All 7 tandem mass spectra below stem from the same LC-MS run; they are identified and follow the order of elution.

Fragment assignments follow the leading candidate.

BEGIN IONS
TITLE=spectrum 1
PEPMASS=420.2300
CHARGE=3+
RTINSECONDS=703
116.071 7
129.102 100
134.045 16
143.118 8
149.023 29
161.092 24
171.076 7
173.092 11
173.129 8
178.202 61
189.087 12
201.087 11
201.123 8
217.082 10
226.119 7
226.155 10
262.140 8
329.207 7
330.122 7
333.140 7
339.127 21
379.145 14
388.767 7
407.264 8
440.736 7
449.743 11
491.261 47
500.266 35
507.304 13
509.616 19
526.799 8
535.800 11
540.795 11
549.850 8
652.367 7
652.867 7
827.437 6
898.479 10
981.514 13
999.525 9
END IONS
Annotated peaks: y2 +AA 161.092; y10 2+ 535.800; b2 +TS 189.087; b7 827.437; b8 +A 898.479; b8 2+ 449.743; b9 +T 999.525; b9 2+ 500.266; y10-H2O 2+ 526.799; b2-H2O 171.076; b8-H2O 2+ 440.736; b9-H2O 981.514; b9-H2O 2+ 491.261; b10-H2O 2+ 540.795
ID: TSKRPQEATVAA (highly likely)
Mods: none; Taxon: Physcomitrium patens; Residues whose order the peaks leave open: T1-S2, K3-E7

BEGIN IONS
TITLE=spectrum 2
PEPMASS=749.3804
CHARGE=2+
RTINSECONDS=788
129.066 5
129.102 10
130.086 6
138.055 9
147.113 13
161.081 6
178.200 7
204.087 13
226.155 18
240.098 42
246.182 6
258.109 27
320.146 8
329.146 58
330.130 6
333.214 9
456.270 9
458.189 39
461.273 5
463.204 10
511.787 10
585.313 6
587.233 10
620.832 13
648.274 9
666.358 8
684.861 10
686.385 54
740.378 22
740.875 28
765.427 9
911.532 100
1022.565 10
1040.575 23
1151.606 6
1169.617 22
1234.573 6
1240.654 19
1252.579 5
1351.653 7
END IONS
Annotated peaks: y1 +K 147.113; y2 +V 246.182; y3 +S 333.214; y4 +Q 461.273; y6 +PQ 686.385; y8 +PK 911.532; y8 2+ 456.270; y9 +E 1040.575; y10 +E 1169.617; y10 2+ 585.313; y11 +A 1240.654; y11 2+ 620.832; y12 2+ +Q 684.861; b2 +[+42.0106]-SQ 258.109; b3 +A 329.146; b4 +E 458.189; b5 +E 587.233; b11 1252.579; b12 +V 1351.653; y1-H2O 129.102; y1-NH3 130.086; y9-H2O 1022.565; y9-H2O 2+ 511.787; y10-H2O 1151.606; b2-H2O 240.098; b11-H2O 1234.573; precursor-H2O 2+ 740.378; precursor-NH3 2+ 740.875; internal-PK 226.155; internal-AEE 330.130; internal-PKPQQS 666.358
ID: [+42.0106]-SQAEEPKPQQSVK (almost certain)
Mods: acetylation on the N-terminus; Taxon: Physcomitrium patens; Residues whose order the peaks leave open: P6-K7, P8-Q9

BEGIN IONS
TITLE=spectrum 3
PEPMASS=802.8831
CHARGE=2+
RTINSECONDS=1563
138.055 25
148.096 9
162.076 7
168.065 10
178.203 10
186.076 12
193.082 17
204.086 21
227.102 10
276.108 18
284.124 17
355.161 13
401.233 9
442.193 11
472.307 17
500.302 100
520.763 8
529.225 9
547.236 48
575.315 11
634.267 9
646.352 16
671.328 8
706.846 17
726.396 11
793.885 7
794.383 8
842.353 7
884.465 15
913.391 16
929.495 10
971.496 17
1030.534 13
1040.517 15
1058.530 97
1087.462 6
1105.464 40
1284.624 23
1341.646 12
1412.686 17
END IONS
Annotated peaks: y2 +SS 193.082; y6 547.236; y7 +S 634.267; y12 1105.464; b3 +RMI 401.233; b4 +V 500.302; b6 +PE 726.396; b8 +GT 884.465; b9 +S 971.496; b10 +S 1058.530; b12 +PE 1284.624; b13 +G 1341.646; b13 2+ 671.328; b14 +A 1412.686; b14 2+ 706.846; y6-H2O 529.225; y12-H2O 1087.462; b10-H2O 1040.517; b10-H2O 2+ 520.763; a4 472.307; a10 1030.534; internal-PE 227.102; internal-PEG 284.124; internal-PEGA 355.161; internal-PEGAS 442.193
ID: RMIVPEGTSSPEGASS (almost certain)
Mods: none; Taxon: Physcomitrium patens; Residues whose order the peaks leave open: R1-I3, P5-E6, G7-T8, P11-E12

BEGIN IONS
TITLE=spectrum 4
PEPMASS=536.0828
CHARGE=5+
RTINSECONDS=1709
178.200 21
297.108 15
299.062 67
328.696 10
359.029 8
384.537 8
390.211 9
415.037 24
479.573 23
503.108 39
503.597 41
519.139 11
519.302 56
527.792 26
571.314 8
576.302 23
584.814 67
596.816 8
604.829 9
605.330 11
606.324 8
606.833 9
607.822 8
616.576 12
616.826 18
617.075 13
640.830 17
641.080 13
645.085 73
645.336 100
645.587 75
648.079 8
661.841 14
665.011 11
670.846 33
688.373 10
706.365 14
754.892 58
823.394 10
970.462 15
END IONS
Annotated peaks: y2 +YD 297.108; y7 823.394; y8 +F 970.462; y10 2+ +LK 606.324; y11 2+ +E 670.846; y12 2+ +A 706.365; y13 2+ +P 754.892; y13 3+ 503.597; y18 3+ 665.011; b10 2+ 527.792; b11 2+ +N 584.814; b11 3+ 390.211; y11-H2O 2+ 661.841; b11-NH3 2+ 576.302
ID: VNNRSIGKNANPAELKFAQKQAYD (highly likely)
Mods: none; Residues whose order the peaks leave open: V1-I6, G7-A10, L15-K16, A18-A22, Y23-D24

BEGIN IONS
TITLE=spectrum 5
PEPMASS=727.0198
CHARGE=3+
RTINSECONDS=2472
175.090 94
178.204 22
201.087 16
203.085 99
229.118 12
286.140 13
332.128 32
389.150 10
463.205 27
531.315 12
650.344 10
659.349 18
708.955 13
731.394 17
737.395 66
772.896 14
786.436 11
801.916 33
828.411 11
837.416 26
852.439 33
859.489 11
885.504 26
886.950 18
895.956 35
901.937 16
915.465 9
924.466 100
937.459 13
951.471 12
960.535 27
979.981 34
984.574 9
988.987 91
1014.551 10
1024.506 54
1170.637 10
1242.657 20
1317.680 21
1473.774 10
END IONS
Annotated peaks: y5 531.315; y7 +AE 731.394; y8 +K 859.489; y9 +T 960.535; y12 +EEV 1317.680; y12 2+ 659.349; y14 +GV 1473.774; y14 2+ 737.395; y15 2+ +E 801.916; y16 2+ +T 852.439; y17 2+ +S 895.956; y18 2+ +G 924.466; y19 2+ +E 988.987; y20 2+ +A 1024.506; b2 +MA 203.085; b3 +E 332.128; b4 +G 389.150; y3-H2O 286.140; y11-H2O 1170.637; y12-H2O 2+ 650.344; y17-H2O 2+ 886.950; y18-H2O 2+ 915.465; y19-H2O 2+ 979.981; a2 175.090; internal-AE 201.087; internal-VE 229.118
ID: MAEGSTEGVEEVTKAEKVEVG (almost certain)
Mods: none; Residues whose order the peaks leave open: G8-V9, E10-V12, A15-E16, K17-G21

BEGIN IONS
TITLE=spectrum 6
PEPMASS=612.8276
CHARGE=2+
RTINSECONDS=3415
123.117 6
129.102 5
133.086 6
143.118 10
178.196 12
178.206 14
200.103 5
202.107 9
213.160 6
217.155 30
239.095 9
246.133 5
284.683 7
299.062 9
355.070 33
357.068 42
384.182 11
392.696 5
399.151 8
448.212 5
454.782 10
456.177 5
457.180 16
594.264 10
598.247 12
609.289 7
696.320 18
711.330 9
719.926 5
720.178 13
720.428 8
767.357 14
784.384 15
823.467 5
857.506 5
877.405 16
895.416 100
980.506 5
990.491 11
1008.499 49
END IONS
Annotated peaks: y2 +VV 217.155; b7 696.320; b8 +A 767.357; b9 +Q 895.416; b10 +I 1008.499; b9-H2O 877.405; b10-H2O 990.491; a10 980.506; internal-AQ 200.103; internal-IV 213.160; internal-PDAD 399.151; internal-PDADAQ 598.247; internal-PLPDAD 609.289
ID: SPLPDADAQIVV (highly likely)
Mods: none; Taxon: Physcomitrium patens; Residues whose order the peaks leave open: S1-D7

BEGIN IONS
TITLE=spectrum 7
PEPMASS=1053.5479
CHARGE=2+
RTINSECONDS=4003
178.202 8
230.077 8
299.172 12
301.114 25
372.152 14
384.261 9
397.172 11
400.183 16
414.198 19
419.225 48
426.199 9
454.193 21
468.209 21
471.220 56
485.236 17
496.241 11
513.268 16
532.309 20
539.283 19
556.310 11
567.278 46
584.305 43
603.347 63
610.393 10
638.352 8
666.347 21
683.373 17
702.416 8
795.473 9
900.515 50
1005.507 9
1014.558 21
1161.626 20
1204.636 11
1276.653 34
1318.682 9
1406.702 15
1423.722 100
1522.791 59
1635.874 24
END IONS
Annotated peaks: y4 419.225; y5 +L 532.309; y6 +A 603.347; y7 +V 702.416; y9 +PT 900.515; y10 +N 1014.558; y11 +F 1161.626; y12 +D 1276.653; y13 +F 1423.722; y14 +V 1522.791; y15 +L 1635.874; b4 400.183; b5 +A 471.220; b6 +L 584.305; b7 +V 683.373; y13-NH3 1406.702; b5-NH3 454.193; b6-NH3 567.278; b7-NH3 666.347; a6 556.310; internal-DN 230.077; internal-NAL 299.172; internal-DNA 301.114; internal-ALKA 384.261; internal-DNAL 414.198; internal-PTVALK 610.393
ID: AVDNALVFDFNPTVALKANS (almost certain)
Mods: none; Taxon: Physcomitrium patens; Residues whose order the peaks leave open: A1-N4, P12-T13, K17-S20

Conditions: Origin (species): Physcomitrium patens. Experimental condition: material: gametophore; extract: endogenous peptides. No protease digestion was performed before the peptides were measured. Instrument: Q Exactive HF (fragmentation by HCD).